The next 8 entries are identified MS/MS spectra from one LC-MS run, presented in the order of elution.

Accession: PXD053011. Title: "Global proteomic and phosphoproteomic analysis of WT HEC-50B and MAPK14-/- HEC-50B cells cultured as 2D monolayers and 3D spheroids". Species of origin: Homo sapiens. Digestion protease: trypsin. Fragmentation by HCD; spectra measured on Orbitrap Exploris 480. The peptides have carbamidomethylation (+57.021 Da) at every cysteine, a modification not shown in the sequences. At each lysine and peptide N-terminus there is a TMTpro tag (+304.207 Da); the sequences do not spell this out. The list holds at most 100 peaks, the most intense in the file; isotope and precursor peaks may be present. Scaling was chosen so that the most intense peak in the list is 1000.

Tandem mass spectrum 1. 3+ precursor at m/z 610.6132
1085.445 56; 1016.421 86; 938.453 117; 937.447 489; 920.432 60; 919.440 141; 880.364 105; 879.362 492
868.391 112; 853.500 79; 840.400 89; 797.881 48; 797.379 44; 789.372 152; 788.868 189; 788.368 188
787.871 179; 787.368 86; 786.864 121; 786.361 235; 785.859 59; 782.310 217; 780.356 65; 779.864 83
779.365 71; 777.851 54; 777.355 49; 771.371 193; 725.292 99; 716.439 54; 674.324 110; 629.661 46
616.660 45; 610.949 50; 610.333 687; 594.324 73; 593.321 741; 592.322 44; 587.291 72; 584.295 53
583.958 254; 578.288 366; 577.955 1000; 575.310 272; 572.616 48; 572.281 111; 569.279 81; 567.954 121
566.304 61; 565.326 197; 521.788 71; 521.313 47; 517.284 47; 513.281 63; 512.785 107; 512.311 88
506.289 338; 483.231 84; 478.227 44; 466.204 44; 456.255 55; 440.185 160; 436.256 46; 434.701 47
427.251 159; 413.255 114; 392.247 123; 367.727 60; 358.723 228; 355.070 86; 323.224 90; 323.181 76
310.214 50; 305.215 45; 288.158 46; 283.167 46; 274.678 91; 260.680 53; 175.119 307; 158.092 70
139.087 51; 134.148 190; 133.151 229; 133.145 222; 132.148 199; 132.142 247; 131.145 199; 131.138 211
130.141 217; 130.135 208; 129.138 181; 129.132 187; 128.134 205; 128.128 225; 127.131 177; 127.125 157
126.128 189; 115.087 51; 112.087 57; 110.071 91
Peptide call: RSVS[Phospho]HPGSCSSER 98%
Precursor error: -1.9 ppm
Backbone bonds with an ion: 7 of 12
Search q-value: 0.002
Organism: Homo sapiens
Peaks accounted for:
mz,ion
110.071,imm H
112.087,imm R-NH3
126.128,reporter
127.125,reporter
127.131,reporter
128.128,reporter
128.134,reporter
129.132,reporter
129.138,reporter
130.135,reporter
130.141,reporter
131.138,reporter
131.145,reporter
132.142,reporter
132.148,reporter
133.145,reporter
133.151,reporter
134.148,reporter
158.092,y1-NH3
175.119,y1
274.678,b2^2
305.215,cleaved tag
358.723,b4-H3PO4^2
427.251,b5-H3PO4^2
440.185,y8^2
478.227,y4
577.955,prec-H3PO4^3
578.288,prec-H3PO4^3 M+1
716.439,b4-H3PO4
725.292,y6
782.310,y7
853.500,b5-H3PO4
879.362,y8
880.364,y8 M+1
1016.421,y9
1085.445,y10-H3PO4

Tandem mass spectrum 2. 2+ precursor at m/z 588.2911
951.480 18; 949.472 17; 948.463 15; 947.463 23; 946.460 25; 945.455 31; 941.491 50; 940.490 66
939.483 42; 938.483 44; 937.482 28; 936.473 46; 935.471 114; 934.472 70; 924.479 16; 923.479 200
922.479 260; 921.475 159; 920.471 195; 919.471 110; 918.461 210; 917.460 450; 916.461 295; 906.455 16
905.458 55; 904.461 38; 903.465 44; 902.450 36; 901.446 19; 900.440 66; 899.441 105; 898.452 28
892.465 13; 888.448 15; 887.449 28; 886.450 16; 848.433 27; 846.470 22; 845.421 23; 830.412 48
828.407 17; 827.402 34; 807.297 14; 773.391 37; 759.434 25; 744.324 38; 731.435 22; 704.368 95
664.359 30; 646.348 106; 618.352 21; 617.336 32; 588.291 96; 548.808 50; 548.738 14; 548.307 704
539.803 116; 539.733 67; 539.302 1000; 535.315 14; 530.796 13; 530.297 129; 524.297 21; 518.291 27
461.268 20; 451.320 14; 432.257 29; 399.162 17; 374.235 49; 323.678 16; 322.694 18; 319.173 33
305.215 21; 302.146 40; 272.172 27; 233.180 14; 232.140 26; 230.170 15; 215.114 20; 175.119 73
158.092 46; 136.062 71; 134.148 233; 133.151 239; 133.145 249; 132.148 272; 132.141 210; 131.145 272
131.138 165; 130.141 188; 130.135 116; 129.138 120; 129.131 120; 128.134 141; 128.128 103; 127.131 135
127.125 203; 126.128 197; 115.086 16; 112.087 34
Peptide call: S[Phospho]SGQLSGR 85%; else SS[Phospho]GQLSGR 10%
Precursor error: +0.7 ppm
Backbone bonds with an ion: 6 of 7
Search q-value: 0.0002
Organism: Homo sapiens
Peaks accounted for (first sequence):
mz,ion
112.087,imm R-NH3
126.128,reporter
127.125,reporter
127.131,reporter
128.128,reporter
128.134,reporter
129.131,reporter
129.138,reporter
130.135,reporter
130.141,reporter
131.138,reporter
131.145,reporter
132.141,reporter
132.148,reporter
133.145,reporter
133.151,reporter
134.148,reporter
158.092,y1-NH3
175.119,y1
215.114,y2-NH3
232.140,y2
302.146,y3-NH3
305.215,cleaved tag
319.173,y3
432.257,y4
461.268,b2-H3PO4
518.291,b3-H3PO4
539.302,prec-H3PO4^2
539.803,prec-H3PO4^2 M+1
588.291,prec^2
617.336,y6
646.348,b4-H3PO4
704.368,y7
744.324,b4
759.434,b5-H3PO4
846.470,b6-H3PO4

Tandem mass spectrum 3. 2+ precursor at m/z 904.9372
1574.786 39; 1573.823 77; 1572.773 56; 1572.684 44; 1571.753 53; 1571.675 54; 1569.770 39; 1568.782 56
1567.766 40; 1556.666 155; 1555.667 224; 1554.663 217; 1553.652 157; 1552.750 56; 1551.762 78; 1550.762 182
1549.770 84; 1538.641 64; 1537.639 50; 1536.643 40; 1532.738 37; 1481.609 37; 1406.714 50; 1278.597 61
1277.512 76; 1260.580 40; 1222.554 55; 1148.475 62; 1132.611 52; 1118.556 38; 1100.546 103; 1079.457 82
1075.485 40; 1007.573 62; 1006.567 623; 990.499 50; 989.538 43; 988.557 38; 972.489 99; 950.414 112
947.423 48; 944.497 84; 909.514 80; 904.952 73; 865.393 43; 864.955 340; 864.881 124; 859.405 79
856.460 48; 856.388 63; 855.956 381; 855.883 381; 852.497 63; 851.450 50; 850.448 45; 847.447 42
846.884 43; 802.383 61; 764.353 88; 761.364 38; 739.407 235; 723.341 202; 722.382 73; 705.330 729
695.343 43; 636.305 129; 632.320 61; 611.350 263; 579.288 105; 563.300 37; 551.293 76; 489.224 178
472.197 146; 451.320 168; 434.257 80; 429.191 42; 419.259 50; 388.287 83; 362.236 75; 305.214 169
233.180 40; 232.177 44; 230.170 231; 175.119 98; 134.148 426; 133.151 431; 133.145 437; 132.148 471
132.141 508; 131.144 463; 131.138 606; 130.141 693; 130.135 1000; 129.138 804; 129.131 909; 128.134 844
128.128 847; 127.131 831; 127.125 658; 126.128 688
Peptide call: GGCGS[Phospho]PGLQCK 99%
Precursor error: -0.5 ppm
Backbone bonds with an ion: 10 of 10
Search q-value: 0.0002
Organism: Homo sapiens
Peaks accounted for:
mz,ion
126.128,reporter
127.125,reporter
127.131,reporter
128.128,reporter
128.134,reporter
129.131,reporter
129.138,reporter
130.135,reporter
130.141,reporter
131.138,reporter
131.144,reporter
132.141,reporter
132.148,reporter
133.145,reporter
133.151,reporter
134.148,reporter
305.214,cleaved tag
362.236,b1
419.259,b2
451.320,y1
551.293,a3
579.288,b3
611.350,y2
636.305,b4
705.330,b5-H3PO4
722.382,y3-NH3
739.407,y3
802.383,b6-H3PO4
852.497,y4
855.956,prec-H3PO4^2
856.460,prec-H3PO4^2 M+1
859.405,b7-H3PO4
909.514,y5
972.489,b8-H3PO4
989.538,y6-NH3
1006.567,y6
1007.573,y6 M+1
1100.546,b9-H3PO4
1132.611,y8-H3PO4
1260.580,b10-H3PO4

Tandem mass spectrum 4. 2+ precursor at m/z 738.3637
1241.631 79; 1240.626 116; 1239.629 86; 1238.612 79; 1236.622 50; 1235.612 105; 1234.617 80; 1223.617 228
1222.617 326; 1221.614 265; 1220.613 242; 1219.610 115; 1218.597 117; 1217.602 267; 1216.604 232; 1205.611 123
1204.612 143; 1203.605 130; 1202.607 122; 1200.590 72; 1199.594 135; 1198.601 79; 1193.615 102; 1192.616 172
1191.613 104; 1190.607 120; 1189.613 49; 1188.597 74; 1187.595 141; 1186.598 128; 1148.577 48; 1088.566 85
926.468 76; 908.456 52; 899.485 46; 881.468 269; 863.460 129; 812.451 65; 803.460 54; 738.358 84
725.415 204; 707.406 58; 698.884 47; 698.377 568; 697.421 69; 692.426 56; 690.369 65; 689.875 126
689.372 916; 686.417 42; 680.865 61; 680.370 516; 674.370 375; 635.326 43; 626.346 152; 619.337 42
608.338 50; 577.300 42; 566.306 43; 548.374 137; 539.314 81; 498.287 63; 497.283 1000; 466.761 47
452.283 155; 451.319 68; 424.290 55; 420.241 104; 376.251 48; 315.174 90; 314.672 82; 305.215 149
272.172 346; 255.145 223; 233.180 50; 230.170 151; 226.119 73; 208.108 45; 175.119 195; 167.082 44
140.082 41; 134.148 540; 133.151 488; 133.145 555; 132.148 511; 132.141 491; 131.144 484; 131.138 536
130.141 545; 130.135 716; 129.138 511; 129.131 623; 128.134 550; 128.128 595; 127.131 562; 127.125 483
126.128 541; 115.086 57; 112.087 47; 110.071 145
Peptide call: FSSVSS[Phospho]PQPR 99%
Precursor error: -0.9 ppm
Backbone bonds with an ion: 8 of 9
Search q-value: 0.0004
Organism: Homo sapiens
Peaks accounted for:
mz,ion
112.087,imm R-NH3
126.128,reporter
127.125,reporter
127.131,reporter
128.128,reporter
128.134,reporter
129.131,reporter
129.138,reporter
130.135,reporter
130.141,reporter
131.138,reporter
131.144,reporter
132.141,reporter
132.148,reporter
133.145,reporter
133.151,reporter
134.148,reporter
175.119,y1
255.145,y2-NH3
272.172,y2
305.215,cleaved tag
424.290,a1
452.283,b1
497.283,y4
498.287,y4 M+1
539.314,b2
566.306,y5-H3PO4
608.338,b3-H2O
626.346,b3
689.372,prec-H3PO4^2
689.875,prec-H3PO4^2 M+1
697.421,a4
707.406,b4-H2O
725.415,b4
812.451,b5
881.468,b6-H3PO4
926.468,y9-H3PO4

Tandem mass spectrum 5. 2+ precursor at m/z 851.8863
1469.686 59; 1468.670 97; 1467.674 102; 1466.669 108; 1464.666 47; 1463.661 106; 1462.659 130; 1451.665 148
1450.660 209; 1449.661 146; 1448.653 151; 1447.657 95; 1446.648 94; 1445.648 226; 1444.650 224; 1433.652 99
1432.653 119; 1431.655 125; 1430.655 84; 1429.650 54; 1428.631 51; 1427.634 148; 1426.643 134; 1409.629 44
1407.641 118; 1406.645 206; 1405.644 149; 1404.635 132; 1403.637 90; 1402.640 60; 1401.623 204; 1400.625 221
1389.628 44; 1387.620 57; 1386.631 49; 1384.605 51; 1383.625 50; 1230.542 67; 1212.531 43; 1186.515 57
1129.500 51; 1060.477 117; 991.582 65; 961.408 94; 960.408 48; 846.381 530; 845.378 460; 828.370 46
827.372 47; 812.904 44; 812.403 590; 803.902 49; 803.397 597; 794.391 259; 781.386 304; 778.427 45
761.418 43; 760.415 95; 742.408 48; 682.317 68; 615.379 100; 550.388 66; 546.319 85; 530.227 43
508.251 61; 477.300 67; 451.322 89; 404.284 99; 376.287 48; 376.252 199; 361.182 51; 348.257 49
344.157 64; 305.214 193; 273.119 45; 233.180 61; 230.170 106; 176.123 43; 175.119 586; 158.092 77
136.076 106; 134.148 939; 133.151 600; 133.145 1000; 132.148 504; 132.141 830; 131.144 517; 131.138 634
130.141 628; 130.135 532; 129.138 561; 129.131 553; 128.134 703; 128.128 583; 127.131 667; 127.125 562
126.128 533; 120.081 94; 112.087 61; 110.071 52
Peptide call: ATS[Phospho]VDYSSFADR 99%
Precursor error: +0.5 ppm
Backbone bonds with an ion: 8 of 11
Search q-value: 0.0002
Organism: Homo sapiens
Peaks accounted for:
mz,ion
112.087,imm R-NH3
120.081,imm F
126.128,reporter
127.125,reporter
127.131,reporter
128.128,reporter
128.134,reporter
129.131,reporter
129.138,reporter
130.135,reporter
130.141,reporter
131.138,reporter
131.144,reporter
132.141,reporter
132.148,reporter
133.145,reporter
133.151,reporter
134.148,reporter
136.076,imm Y
158.092,y1-NH3
175.119,y1
176.123,y1 M+1
273.119,y2-NH3
305.214,cleaved tag
344.157,y3-NH3
348.257,a1
361.182,y3
376.252,b1
477.300,b2
508.251,y4
546.319,b3-H3PO4
682.317,y6
760.415,b5-H3PO4
761.418,b5-H3PO4 M+1
827.372,y7-H2O
828.370,y7-H2O M+1
845.378,y7
960.408,y8

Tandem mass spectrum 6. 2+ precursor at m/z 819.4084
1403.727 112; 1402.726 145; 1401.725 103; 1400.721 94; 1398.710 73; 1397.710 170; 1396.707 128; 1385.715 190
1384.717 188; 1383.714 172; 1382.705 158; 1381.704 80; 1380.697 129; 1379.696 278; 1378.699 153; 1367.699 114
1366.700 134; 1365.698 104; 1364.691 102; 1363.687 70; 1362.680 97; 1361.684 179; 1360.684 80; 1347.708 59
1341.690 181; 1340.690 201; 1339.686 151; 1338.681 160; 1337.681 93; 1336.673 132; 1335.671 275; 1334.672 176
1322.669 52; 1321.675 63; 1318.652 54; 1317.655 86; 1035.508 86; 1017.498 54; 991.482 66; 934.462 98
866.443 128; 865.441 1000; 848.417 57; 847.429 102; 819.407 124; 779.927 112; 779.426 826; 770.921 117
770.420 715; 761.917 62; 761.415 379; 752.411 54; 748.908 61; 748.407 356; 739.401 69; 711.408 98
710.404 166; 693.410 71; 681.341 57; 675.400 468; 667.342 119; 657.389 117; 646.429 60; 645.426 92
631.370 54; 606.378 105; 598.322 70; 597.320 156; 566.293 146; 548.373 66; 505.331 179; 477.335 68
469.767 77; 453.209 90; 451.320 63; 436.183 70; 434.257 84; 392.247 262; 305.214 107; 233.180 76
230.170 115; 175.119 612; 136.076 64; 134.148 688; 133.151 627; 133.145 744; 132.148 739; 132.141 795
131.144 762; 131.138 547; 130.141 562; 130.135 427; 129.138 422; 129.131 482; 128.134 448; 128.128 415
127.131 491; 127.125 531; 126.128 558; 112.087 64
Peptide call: SITS[Phospho]PTTLYDR 98%
Precursor error: -0.7 ppm
Backbone bonds with an ion: 8 of 10
Organism: Homo sapiens
Peaks accounted for:
mz,ion
112.087,imm R-NH3
126.128,reporter
127.125,reporter
127.131,reporter
128.128,reporter
128.134,reporter
129.131,reporter
129.138,reporter
130.135,reporter
130.141,reporter
131.138,reporter
131.144,reporter
132.141,reporter
132.148,reporter
133.145,reporter
133.151,reporter
134.148,reporter
136.076,imm Y
175.119,y1
305.214,cleaved tag
392.247,b1
436.183,y3-NH3
453.209,y3
477.335,a2
505.331,b2
566.293,y4
606.378,b3
667.342,y5
675.400,b4-H3PO4
770.420,prec-H3PO4^2
770.921,prec-H3PO4^2 M+1
819.407,prec^2
847.429,y7-H2O
848.417,y7-NH3
865.441,y7
866.443,y7 M+1
934.462,y8-H3PO4
1035.508,y9-H3PO4

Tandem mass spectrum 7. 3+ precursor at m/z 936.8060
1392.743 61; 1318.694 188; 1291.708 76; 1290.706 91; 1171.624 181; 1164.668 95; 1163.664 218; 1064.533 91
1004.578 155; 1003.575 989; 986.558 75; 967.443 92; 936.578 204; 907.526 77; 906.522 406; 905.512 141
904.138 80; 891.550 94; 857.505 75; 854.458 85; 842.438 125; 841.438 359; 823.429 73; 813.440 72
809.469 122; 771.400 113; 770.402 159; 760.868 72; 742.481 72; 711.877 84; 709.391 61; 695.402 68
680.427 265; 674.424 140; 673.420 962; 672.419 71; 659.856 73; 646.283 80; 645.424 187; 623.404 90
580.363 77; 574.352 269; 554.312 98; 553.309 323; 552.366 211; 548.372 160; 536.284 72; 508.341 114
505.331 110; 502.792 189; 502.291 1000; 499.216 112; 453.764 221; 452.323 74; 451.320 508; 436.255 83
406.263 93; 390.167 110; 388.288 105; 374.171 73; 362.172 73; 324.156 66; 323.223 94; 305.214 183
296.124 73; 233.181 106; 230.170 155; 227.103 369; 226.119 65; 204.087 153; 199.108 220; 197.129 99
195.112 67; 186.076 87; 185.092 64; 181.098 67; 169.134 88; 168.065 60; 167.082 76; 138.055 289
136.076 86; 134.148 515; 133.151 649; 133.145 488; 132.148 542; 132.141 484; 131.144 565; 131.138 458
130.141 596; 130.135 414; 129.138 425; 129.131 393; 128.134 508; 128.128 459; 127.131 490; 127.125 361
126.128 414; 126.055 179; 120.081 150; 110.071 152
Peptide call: TVS[Phospho]VPSEGQFPEYPPEGATK 95%
Precursor error: +1.6 ppm
Backbone bonds with an ion: 11 of 19
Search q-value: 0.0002
Organism: Homo sapiens
Peaks accounted for:
mz,ion
120.081,imm F
126.128,reporter
127.125,reporter
127.131,reporter
128.128,reporter
128.134,reporter
129.131,reporter
129.138,reporter
130.135,reporter
130.141,reporter
131.138,reporter
131.144,reporter
132.141,reporter
132.148,reporter
133.145,reporter
133.151,reporter
134.148,reporter
136.076,imm Y
167.082,int. PS-H2O
169.134,int. VP-CO
185.092,int. PS
195.112,int. PP
197.129,int. VP
199.108,int. PE-CO
227.103,int. PE
305.214,cleaved tag
324.156,int. PPE
374.171,int. FPE
390.167,int. PEY
406.263,b1
451.320,y1
452.323,y1 M+1
453.764,y6^2
499.216,int. PSEGQ
502.291,y7^2
502.792,y7^2 M+1
505.331,b2
552.366,y2
574.352,b3-H3PO4
623.404,y3
646.283,int. PSEGQF
673.420,b4-H3PO4
674.424,b4-H3PO4 M+1
680.427,y4
770.402,y11^2
809.469,y5
857.505,b6-H3PO4
904.138,prec-H3PO4^3
906.522,y6
907.526,y6 M+1
1003.575,y7
1004.578,y7 M+1
1171.624,b9-H3PO4
1318.694,b10-H3PO4
1392.743,y10

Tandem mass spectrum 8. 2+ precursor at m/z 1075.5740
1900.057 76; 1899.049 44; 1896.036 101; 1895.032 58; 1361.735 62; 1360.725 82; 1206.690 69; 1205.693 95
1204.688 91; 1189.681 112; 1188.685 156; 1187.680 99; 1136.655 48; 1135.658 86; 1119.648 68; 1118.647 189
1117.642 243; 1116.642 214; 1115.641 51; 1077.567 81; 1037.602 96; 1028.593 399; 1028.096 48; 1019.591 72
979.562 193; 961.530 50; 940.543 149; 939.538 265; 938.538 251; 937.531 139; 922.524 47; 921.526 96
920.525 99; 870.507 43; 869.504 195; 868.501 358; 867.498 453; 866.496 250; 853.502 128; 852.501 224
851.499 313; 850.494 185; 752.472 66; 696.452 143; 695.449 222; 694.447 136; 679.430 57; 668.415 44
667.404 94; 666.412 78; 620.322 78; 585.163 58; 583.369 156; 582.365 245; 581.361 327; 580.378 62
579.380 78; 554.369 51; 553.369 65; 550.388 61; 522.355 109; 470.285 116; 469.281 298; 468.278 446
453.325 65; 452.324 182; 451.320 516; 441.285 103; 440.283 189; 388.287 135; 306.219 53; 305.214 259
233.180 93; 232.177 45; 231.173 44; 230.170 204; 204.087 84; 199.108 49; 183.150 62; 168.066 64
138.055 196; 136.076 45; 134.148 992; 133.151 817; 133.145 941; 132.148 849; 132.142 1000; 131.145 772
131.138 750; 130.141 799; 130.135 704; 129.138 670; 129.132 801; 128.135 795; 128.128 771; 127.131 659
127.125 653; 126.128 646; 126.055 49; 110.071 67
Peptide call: YLLGDAPVS[Phospho]PSSQK 99%
Precursor error: +0.8 ppm
Backbone bonds with an ion: 9 of 13
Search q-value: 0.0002
Organism: Homo sapiens
Peaks accounted for:
mz,ion
126.128,reporter
127.125,reporter
127.131,reporter
128.128,reporter
128.135,reporter
129.132,reporter
129.138,reporter
130.135,reporter
130.141,reporter
131.138,reporter
131.145,reporter
132.142,reporter
132.148,reporter
133.145,reporter
133.151,reporter
134.148,reporter
136.076,imm Y
305.214,cleaved tag
306.219,cleaved tag M+1
440.283,a1
441.285,a1 M+1
451.320,y1
452.324,y1 M+1
453.325,y1 M+2
468.278,b1
469.281,b1 M+1
470.285,b1 M+2
553.369,a2
579.380,y2
581.361,b2
582.365,b2 M+1
583.369,b2 M+2
666.412,y3
694.447,b3
850.494,y5
866.496,b5
937.531,b6
1115.641,b8-H2O